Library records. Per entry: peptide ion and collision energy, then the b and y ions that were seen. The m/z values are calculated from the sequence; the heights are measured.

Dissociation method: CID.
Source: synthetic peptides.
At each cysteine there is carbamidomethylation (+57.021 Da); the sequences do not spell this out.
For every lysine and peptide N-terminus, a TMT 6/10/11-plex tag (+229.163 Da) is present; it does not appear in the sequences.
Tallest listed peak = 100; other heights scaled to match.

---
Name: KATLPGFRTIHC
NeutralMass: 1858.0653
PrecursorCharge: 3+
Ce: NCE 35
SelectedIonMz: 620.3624
mass: [179.048, 294.218, 316.107, 329.736, 343.674, 380.260, 429.191, 436.802, 445.719, 485.328, 494.245, 513.839, 530.239, 550.787, 587.428, 601.311, 636.830, 658.465, 665.424, 686.340, 715.948, 759.513, 772.490, 833.409, 841.019, 872.597, 890.430, 969.650, 987.483, 1026.671, 1100.567, 1201.615, 1272.652]
y: [15, 21, 29, 21, 3, 100, 9, 59, 6, 6, 41, 15, 24, 15, 41, 41, 15, 12, 38, 21, 38, 21, 35, 12, 88, 24, 6, 3, 79, 3, 9, 6, 3]
annotation: ["y1", "b1^2", "y2", "b2^2", "y5^2", "b3^2", "y3", "b4^2", "y7^2", "b5^2", "y8^2", "b6^2", "y4", "y9^2", "b1", "y10^2", "y11^2", "b2", "b8^2", "y5", "b9^2", "b3", "b10^2", "y6", "b11^2", "b4", "y7", "b5", "y8", "b6", "y9", "y10", "y11"]

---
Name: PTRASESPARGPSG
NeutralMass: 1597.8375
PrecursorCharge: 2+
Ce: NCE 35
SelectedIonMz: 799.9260
mass: [260.124, 317.146, 428.271, 429.209, 472.725, 473.247, 508.244, 528.288, 544.284, 563.806, 584.372, 586.294, 636.818, 641.337, 641.857, 655.409, 670.368, 718.894, 728.369, 742.441, 762.410, 857.411, 871.484, 944.443, 958.516, 1015.480, 1126.605]
y: [3, 3, 3, 2, 3, 3, 2, 5, 1, 7, 11, 1, 4, 17, 65, 2, 13, 9, 100, 13, 30, 2, 83, 8, 6, 21, 9]
annotation: ["y3", "y4", "b2", "y9^2", "y10^2", "y5", "y11^2", "b8^2", "y6", "b9^2", "b3", "y12^2", "y13^2", "y7", "b10^2", "b4", "b11^2", "b12^2", "y8", "b5", "b13^2", "y9", "b6", "y10", "b7", "y11", "b9"]

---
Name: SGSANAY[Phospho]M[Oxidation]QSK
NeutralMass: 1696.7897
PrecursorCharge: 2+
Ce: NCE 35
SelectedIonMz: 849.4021
mass: [317.202, 374.224, 376.276, 461.256, 463.308, 491.219, 532.293, 583.759, 591.366, 619.278, 646.336, 662.794, 691.305, 717.373, 738.402, 960.403, 981.431, 1052.469, 1107.438, 1166.511, 1235.496, 1237.549, 1322.529, 1324.581, 1381.602]
y: [25, 21, 75, 50, 60, 3, 57, 3, 19, 21, 100, 11, 8, 43, 43, 35, 27, 48, 15, 40, 15, 31, 15, 23, 16]
annotation: ["b1", "b2", "y1", "b3", "y2", "y5^2", "b4", "y7^2", "y3", "y8^2", "b5", "y9^2", "y10^2", "b6", "y4", "b7", "y5", "y6", "b8", "y7", "b9", "y8", "b10", "y9", "y10"]

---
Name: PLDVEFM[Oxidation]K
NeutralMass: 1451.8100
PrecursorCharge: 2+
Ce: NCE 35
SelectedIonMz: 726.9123
mass: [376.276, 440.307, 523.311, 555.334, 654.402, 670.380, 783.445, 799.422, 898.491, 930.513, 1013.518, 1077.549, 1126.602]
y: [8, 9, 2, 100, 13, 10, 21, 7, 47, 9, 11, 3, 1]
annotation: ["y1", "b2", "y2", "b3", "b4", "y3", "b5", "y4", "y5", "b6", "y6", "b7", "y7"]

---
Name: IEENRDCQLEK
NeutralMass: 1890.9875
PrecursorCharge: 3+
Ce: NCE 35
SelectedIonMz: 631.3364
mass: [188.642, 343.254, 376.276, 436.245, 472.297, 493.759, 505.318, 511.263, 573.774, 589.313, 601.339, 618.402, 637.803, 646.335, 694.346, 710.856, 715.382, 746.461, 758.867, 775.378, 871.484, 906.492, 986.510, 1021.519, 1516.726]
y: [2, 16, 42, 12, 36, 80, 44, 2, 17, 6, 100, 38, 11, 73, 11, 23, 11, 11, 40, 48, 9, 33, 9, 10, 1]
annotation: ["y1^2", "b1", "y1", "b5^2", "b2", "b6^2", "y2", "y6^2", "b7^2", "y7^2", "b3", "y3", "b8^2", "y8^2", "b9^2", "y9^2", "b4", "y4", "b10^2", "y10^2", "b5", "y5", "b6", "y6", "b10"]

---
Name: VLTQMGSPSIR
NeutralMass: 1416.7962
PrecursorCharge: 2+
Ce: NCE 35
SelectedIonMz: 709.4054
mass: [280.164, 288.203, 329.239, 374.195, 375.235, 438.224, 442.323, 472.288, 488.748, 543.370, 545.290, 559.320, 616.341, 671.429, 747.382, 802.469, 859.491, 875.440, 946.523, 976.488, 1043.576, 1089.572, 1130.608, 1243.692]
y: [3, 3, 68, 1, 4, 5, 48, 30, 5, 34, 21, 12, 36, 53, 39, 38, 21, 33, 68, 75, 22, 100, 18, 28]
annotation: ["y5^2", "y2", "b1", "y7^2", "y3", "y8^2", "b2", "y4", "y9^2", "b3", "y10^2", "y5", "y6", "b4", "y7", "b5", "b6", "y8", "b7", "y9", "b8", "y10", "b9", "b10"]

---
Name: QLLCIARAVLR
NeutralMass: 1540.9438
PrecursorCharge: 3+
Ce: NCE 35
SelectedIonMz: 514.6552
mass: [175.119, 229.658, 288.203, 307.708, 343.227, 358.229, 387.271, 399.769, 458.309, 471.313, 479.784, 536.326, 542.829, 578.347, 584.397, 592.868, 614.410, 627.881, 684.423, 685.447, 744.428, 857.512, 928.549]
y: [17, 1, 3, 1, 2, 16, 5, 6, 21, 32, 2, 7, 11, 26, 33, 24, 18, 91, 100, 20, 25, 5, 2]
annotation: ["y1", "y4^2", "y2", "y5^2", "y6^2", "b1", "y3", "y7^2", "y4", "b2", "y8^2", "y9^2", "b7^2", "b8^2", "b3", "y10^2", "y5", "b9^2", "b10^2", "y6", "b4", "b5", "b6"]

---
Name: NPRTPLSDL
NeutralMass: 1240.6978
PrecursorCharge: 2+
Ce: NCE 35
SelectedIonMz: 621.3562
mass: [344.213, 349.711, 441.266, 454.779, 498.295, 544.298, 555.809, 597.367, 645.345, 698.415, 898.499, 908.552, 995.584]
y: [7, 1, 3, 3, 3, 4, 100, 2, 1, 1, 10, 1, 1]
annotation: ["b1", "b4^2", "b2", "b6^2", "b7^2", "y5", "b8^2", "b3", "y6", "b4", "y8", "b6", "b7"]

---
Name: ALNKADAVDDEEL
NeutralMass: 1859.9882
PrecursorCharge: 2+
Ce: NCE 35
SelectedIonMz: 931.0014
mass: [301.207, 414.291, 505.214, 528.334, 536.332, 571.850, 620.241, 621.385, 678.898, 719.309, 736.411, 780.901, 790.346, 800.933, 865.454, 885.592, 905.373, 956.629, 1071.656, 1142.693, 1241.762, 1333.668, 1356.789, 1447.711, 1471.816, 1560.795]
y: [3, 3, 1, 2, 67, 14, 1, 16, 64, 3, 100, 2, 4, 54, 64, 5, 1, 5, 20, 2, 1, 4, 1, 2, 1, 2]
annotation: ["b1", "b2", "y4", "b3", "b6^2", "b7^2", "y5", "b8^2", "b9^2", "y6", "b10^2", "y12^2", "y7", "b11^2", "b12^2", "b4", "y8", "b5", "b6", "b7", "b8", "y10", "b9", "y11", "b10", "y12"]

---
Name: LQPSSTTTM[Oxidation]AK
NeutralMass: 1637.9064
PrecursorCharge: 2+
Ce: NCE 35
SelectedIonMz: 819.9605
mass: [343.254, 376.276, 447.313, 471.313, 492.765, 568.366, 584.808, 594.348, 648.837, 655.398, 695.396, 742.430, 796.444, 843.477, 897.491, 944.525, 984.523, 1045.573, 1071.555, 1168.608, 1192.608, 1263.645, 1296.667]
y: [36, 18, 14, 100, 1, 1, 4, 4, 4, 6, 9, 11, 15, 8, 5, 5, 4, 6, 4, 80, 6, 10, 18]
annotation: ["b1", "y1", "y2", "b2", "y7^2", "b3", "y9^2", "y3", "y10^2", "b4", "y4", "b5", "y5", "b6", "y6", "b7", "y7", "b8", "y8", "y9", "b9", "b10", "y10"]

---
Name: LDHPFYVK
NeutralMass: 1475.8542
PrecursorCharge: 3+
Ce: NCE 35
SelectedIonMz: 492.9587
mass: [298.174, 346.700, 376.276, 420.234, 441.768, 458.281, 475.344, 501.766, 510.297, 551.300, 567.811, 595.340, 638.407, 785.476, 882.529]
y: [4, 9, 28, 48, 78, 14, 37, 19, 1, 11, 5, 100, 76, 9, 2]
annotation: ["b3^2", "b4^2", "y1", "b5^2", "y5^2", "b2", "y2", "b6^2", "y6^2", "b7^2", "y7^2", "b3", "y3", "y4", "y5"]